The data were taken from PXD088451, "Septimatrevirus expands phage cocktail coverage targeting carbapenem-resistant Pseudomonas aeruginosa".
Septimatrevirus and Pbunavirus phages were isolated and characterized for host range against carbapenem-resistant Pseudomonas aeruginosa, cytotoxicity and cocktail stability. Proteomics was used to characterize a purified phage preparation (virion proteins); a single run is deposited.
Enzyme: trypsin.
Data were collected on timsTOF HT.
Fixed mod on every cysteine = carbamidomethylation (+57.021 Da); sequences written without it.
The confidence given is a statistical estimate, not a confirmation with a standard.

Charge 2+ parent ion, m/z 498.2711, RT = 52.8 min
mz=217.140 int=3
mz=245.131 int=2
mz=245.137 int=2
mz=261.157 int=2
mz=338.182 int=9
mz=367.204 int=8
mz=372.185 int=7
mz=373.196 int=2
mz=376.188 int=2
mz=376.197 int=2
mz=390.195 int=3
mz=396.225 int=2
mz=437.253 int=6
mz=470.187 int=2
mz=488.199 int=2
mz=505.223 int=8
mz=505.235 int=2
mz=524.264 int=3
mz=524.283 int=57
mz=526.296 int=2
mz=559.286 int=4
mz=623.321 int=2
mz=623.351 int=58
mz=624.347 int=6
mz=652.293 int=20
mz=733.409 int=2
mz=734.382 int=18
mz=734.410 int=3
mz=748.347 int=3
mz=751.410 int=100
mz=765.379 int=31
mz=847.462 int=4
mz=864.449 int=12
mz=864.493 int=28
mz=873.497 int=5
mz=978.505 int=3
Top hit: MLQVSVYR
Chance of being right: 0.99
Calculated monoisotopic mass: 994.5270 Da | Share of listed intensity explained: 70% | Measured neutral mass: 994.528 Da | Stretches of unproven order: Y7-R8
Peak assignments: 217.140 a2, 245.131 b2, 338.182 y2, 367.204 y6-18^2, 437.253 y3, 524.283 y4, 559.286 b5, 623.351 y5, 734.382 y6-17, 751.410 y6, 847.462 y7-17, 864.493 y7